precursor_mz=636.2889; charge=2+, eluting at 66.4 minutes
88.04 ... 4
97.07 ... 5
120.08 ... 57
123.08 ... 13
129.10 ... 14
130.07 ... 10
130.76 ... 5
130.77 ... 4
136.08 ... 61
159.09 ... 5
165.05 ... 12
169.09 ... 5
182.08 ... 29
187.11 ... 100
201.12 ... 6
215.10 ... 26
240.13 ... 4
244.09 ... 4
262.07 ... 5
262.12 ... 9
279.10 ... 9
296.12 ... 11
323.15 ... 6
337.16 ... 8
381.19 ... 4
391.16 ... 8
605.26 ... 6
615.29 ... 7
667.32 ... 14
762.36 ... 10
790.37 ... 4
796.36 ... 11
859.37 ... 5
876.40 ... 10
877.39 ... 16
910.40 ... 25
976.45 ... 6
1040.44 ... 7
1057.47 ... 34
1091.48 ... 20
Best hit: DVFNEKGWNY
Estimated confidence: secure
PTMs: none
Monoisotopic mass: 1270.5619 Da
Stretches of unproven order: D1-V2, K6-G7
Annotation:
- y1, 182.08
- y2, 296.12
- y5, 667.32
- y6, 796.36
- y7, 910.40
- y8, 1057.47
- b2, 215.10
- b5, 605.26
- b7, 790.37
- b8, 976.45
- y2-NH3, 279.10
- y8-NH3, 1040.44
- a1, 88.04
- a2, 187.11
- int NE, 244.09
- int FN, 262.12
- int FNE, 391.16
- Imm-F, 120.08
- Imm-Y, 136.08
- Imm-W, 159.09

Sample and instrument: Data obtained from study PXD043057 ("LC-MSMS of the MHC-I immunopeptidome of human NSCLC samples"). Derived from Homo sapiens. Sample details: material: lung tumor tissue; clinical group: non-small cell lung carcinoma; extract: MHC class I immunoprecipitation (W6/32), eluted peptides. These are peptides measured without any protease digest. The spectra were recorded on orbitrap.